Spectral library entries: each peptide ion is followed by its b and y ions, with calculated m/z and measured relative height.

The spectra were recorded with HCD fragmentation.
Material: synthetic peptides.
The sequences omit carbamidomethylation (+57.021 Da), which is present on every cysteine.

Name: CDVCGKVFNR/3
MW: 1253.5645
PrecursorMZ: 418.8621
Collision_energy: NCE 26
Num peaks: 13
175.12 130 y1
276.06 190 b2
289.16 110 y2
360.71 280 y6++
375.13 90 b3
436.23 420 y3
440.73 999 y7++
490.26 779 y8++
535.30 390 y4
547.77 879 y9++
663.39 30 y5
720.42 170 y6
880.45 110 y7

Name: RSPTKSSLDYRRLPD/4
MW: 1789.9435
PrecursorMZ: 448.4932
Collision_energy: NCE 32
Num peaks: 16
134.04 90 y1
231.10 90 y2
244.14 120 b2
329.19 20 b6++
410.23 999 y6++
429.25 20 b8++
442.24 180 b4
486.76 150 b9++
500.28 20 y4
524.28 30 y8++
567.80 170 y9++
570.34 50 b5
611.31 619 y10++
657.37 10 b6
675.36 190 y11++
725.89 30 y12++

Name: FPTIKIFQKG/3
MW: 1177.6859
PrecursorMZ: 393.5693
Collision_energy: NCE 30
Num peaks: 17
204.13 949 y2
240.13 288 y4++
245.13 237 b2
294.18 271 b5++
296.68 85 y5++
332.19 237 y3
346.18 102 b3
360.72 288 y6++
417.27 169 y7++
467.79 813 y8++
479.26 728 y4
516.32 999 y9++
592.35 508 y5
700.44 85 b6
720.44 796 y6
833.52 339 y7
934.57 203 y8

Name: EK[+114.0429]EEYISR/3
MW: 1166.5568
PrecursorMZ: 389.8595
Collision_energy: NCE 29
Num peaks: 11
175.12 330 y1
188.12 30 y3++
262.15 999 y2
269.65 30 y4++
372.19 80 b2
375.24 869 y3
501.23 70 b3
538.30 420 y4
630.27 30 b4
667.34 90 y5
796.38 90 y6

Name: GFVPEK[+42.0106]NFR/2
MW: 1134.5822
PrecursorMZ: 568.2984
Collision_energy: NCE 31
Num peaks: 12
175.12 20 y1
205.10 300 b2
304.17 40 b3
322.19 10 y2
407.71 10 b7++
416.72 929 y6++
436.23 20 y3
466.25 60 y7++
606.34 110 y4
735.38 100 y5
832.43 999 y6
931.50 40 y7

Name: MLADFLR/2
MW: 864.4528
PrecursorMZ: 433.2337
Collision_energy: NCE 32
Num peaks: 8
175.12 270 y1
245.13 130 b2
288.20 40 y2
316.17 20 b3
435.27 390 y3
550.30 200 y4
621.34 999 y5
734.42 360 y6

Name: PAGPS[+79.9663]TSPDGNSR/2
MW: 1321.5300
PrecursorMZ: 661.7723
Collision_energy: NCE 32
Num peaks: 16
169.10 340 b2
175.12 80 y1
226.12 410 b3
262.15 50 y2
323.15 80 y6++
433.22 480 y4
548.24 50 y5
549.22 170 y10++
577.73 110 y11++
645.30 999 y6
732.33 559 y7
833.37 370 y8
890.33 40 b9
1097.43 30 y10
1154.45 70 y11
1225.48 50 y12

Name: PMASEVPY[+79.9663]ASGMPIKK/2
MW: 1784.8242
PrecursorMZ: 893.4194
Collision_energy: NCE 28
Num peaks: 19
229.10 110 b2
275.21 40 y2
300.14 180 b3
387.17 70 b4
485.34 130 y4
516.21 250 b5
586.28 100 y10++
615.28 280 b6
673.41 30 y6
760.44 40 y7
779.37 60 y14++
1074.51 30 y9
1171.56 999 y10
1270.63 210 y11
1301.49 50 b12
1399.67 30 y12
1486.70 100 y13
1511.63 10 b14
1557.74 70 y14

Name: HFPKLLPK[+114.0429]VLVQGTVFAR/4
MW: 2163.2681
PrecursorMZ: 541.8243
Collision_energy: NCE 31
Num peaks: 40
175.12 100 y1
246.16 100 y2
246.65 50 y4++
285.13 579 b2
297.17 10 y5++
312.19 60 b5++
368.73 220 b6++
389.71 40 y7++
392.24 20 b9+++
393.22 659 y3
417.26 20 b7++
429.94 70 b10+++
462.96 60 b11+++
492.29 390 y4
505.65 30 b12+++
510.28 50 b4
524.65 20 b13+++
538.32 60 b8++
552.34 120 y14+++
558.33 20 b14+++
587.86 270 b9++
593.34 230 y5
623.37 60 b5
644.40 450 b10++
650.36 999 y6
666.39 20 y11++
693.93 210 b11++
714.92 290 y12++
736.45 170 b6
757.96 30 b12++
771.46 20 y13++
778.42 380 y7
786.47 30 b13++
828.00 40 y14++
837.00 10 b14++
877.49 60 y8
990.57 20 y9
1075.64 10 b8
1089.64 30 y10
1174.71 20 b9

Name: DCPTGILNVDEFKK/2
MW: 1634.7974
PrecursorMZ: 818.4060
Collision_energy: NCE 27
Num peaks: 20
147.11 59 y1
275.21 39 y2
276.06 255 b2
422.28 39 y3
474.17 20 b4
531.19 59 b5
551.32 39 y4
581.83 20 y10++
632.35 20 y11++
644.27 59 b6
666.35 39 y5
680.88 999 y12++
760.89 157 y13++
765.41 39 y6
879.46 137 y7
992.54 274 y8
1105.63 78 y9
1162.65 157 y10
1263.69 59 y11
1360.75 313 y12